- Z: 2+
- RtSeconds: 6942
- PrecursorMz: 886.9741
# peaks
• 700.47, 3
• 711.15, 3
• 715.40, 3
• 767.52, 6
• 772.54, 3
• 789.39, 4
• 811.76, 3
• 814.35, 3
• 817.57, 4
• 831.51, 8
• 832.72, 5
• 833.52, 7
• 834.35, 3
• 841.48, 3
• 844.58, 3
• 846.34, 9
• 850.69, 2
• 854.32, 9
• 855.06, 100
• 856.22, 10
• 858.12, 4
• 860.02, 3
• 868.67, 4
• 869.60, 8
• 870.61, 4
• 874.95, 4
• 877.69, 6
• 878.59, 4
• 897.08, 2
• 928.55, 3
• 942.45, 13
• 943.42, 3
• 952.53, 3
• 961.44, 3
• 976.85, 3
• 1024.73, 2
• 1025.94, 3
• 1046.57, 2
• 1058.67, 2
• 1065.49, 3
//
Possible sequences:
1. (tmt)-LIIM(ox)DNLGPEQER: low, 60%
2. another sequence or form: low, 40%
Measured neutral mass: 1771.934 Da
What each peak is: y8 (942.45), b5 (831.51), y6 (715.40), y8 iso1 (943.42), b6-NH3 (928.55), b7 (1058.67)

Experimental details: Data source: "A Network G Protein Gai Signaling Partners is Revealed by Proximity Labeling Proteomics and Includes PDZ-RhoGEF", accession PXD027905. The sample is from Homo sapiens. Proteins were digested with trypsin. Instrument used: Orbitrap Fusion. Fragmentation used: CID. Fragment m/z values are accurate only to about 0.5.